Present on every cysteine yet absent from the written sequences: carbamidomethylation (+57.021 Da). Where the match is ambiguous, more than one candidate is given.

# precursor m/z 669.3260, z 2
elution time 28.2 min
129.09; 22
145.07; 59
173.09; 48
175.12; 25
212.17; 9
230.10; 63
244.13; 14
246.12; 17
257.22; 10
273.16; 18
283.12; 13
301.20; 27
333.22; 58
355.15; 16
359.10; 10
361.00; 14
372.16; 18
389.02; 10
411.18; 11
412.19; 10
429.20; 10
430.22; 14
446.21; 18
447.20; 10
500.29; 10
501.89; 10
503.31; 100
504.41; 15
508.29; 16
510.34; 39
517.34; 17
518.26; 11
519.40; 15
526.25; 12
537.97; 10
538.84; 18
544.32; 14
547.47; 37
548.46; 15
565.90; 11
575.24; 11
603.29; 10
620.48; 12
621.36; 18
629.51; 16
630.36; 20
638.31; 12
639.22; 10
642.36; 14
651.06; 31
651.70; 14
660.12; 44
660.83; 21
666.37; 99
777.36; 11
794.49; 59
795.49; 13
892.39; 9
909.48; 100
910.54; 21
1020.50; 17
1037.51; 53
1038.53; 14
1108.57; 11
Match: TAGAQDQYGLSAR (confidence 99%)
Error: +0.2 ppm; Intensity explained: 65%; Backbone bonds with an ion: 11 of 12; Measured neutral mass: 1336.637 Da
Fragment matches: 503.31 = y5 | 909.48 = y8 | 666.37 = y6 | 230.10 = b3 | 145.07 = a2 | 794.49 = y7 | 333.22 = y3 | 1037.51 = y9 | 173.09 = b2 | 660.12 = prec-18^2+ | 301.20 = b4 | 175.12 = y1 | 910.54 = y8 M+1 | 273.16 = a4 | 446.21 = y4 | 246.12 = y2 | 1020.50 = y9-17 | 504.41 = y5 M+1 | 519.40 = y9^2+ | 544.32 = b6 | 1038.53 = y9 M+1 | 283.12 = b4-18 | 795.49 = y7 M+1 | 526.25 = b6-18 | 777.36 = y7-17 | 411.18 = b5-18 | 1108.57 = y10 | 429.20 = b5 | 212.17 = b3-18 | 892.39 = b9

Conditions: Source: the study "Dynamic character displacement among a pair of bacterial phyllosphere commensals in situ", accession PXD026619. Organisms in this study: Rhizobium sp. Leaf68 and Sphingomonas sp. Leaf257. Proteins were cut into peptides with trypsin. Instrument and fragmentation method: Orbitrap Fusion, HCD. Fragment tolerance: 0.5 m/z.